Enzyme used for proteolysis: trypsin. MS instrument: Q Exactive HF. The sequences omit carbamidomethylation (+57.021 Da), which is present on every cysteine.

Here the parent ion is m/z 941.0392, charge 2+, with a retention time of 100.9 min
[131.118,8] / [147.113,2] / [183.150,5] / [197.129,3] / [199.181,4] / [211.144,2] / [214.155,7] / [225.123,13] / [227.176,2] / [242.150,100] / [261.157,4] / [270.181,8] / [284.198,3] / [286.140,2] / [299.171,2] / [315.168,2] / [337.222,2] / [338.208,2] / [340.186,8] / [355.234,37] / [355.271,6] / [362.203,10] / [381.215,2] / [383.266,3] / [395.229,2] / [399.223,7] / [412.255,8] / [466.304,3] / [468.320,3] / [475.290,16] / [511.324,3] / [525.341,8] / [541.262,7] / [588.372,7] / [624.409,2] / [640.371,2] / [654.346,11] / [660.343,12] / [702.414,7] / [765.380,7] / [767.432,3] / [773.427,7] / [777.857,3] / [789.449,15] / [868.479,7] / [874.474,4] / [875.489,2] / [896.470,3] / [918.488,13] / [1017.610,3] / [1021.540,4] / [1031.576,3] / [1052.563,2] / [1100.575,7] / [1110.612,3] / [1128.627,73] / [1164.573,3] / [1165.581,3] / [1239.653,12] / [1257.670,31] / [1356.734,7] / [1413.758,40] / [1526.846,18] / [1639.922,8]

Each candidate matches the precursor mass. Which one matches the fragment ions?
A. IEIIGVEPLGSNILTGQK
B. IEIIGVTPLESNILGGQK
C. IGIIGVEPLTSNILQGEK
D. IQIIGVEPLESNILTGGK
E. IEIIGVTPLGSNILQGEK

D fits best.

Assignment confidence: 99%
Peak annotations: 242.150 = b2, 1128.627 = y11, 1413.758 = y14, 355.234 = b3, 1257.670 = y12, 1526.846 = y15, 475.290 = y5, 789.449 = y8, 225.123 = b2-NH3, 918.488 = y9, 1239.653 = y12-H2O, 654.346 = internal-PLESNI, 362.203 = y4, 270.181 = internal-IGV, 340.186 = internal-EPL, 525.341 = b5, 1639.922 = y16, 412.255 = internal-QIIG, 588.372 = y6, 1356.734 = y13, 702.414 = y7, 399.223 = internal-IGVE, 541.262 = internal-PLESN, 214.155 = a2, 183.150 = internal-PL-CO, 261.157 = y3, 199.181 = internal-II-CO, 284.198 = internal-IIG, 1031.576 = y10, 1110.612 = y11-H2O, 383.266 = internal-IIGV, 468.320 = b4, 227.176 = internal-II, 147.113 = y1, 211.144 = internal-PL, 875.489 = y17-H2O++, 338.208 = b3-NH3, 337.222 = b3-H2O, 624.409 = b6, 286.140 = internal-GVE, 315.168 = internal-SNI